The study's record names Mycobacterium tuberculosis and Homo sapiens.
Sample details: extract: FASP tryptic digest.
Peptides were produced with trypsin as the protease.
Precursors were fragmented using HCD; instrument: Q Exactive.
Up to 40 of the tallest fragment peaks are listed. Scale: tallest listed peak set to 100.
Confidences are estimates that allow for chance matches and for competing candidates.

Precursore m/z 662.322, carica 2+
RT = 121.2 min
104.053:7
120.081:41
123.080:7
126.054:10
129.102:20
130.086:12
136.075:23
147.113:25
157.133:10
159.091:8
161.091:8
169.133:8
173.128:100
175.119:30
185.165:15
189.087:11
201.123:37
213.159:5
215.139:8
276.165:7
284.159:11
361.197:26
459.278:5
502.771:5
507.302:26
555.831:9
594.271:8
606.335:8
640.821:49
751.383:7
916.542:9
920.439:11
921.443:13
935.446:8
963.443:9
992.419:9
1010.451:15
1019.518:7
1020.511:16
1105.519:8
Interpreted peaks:
a2	173.128
immonium F	120.081
b2	201.123
y1	147.113
y1-H2O	129.102
y8	1010.451
y1-NH3	130.086
y8-H2O	992.419
y9-H2O	1105.519
y4	594.271
immonium M	104.053
Possible sequences:
- SIIGMIDM(diox)FHK - weak, 40%
Measured neutral mass: 1322.629 Da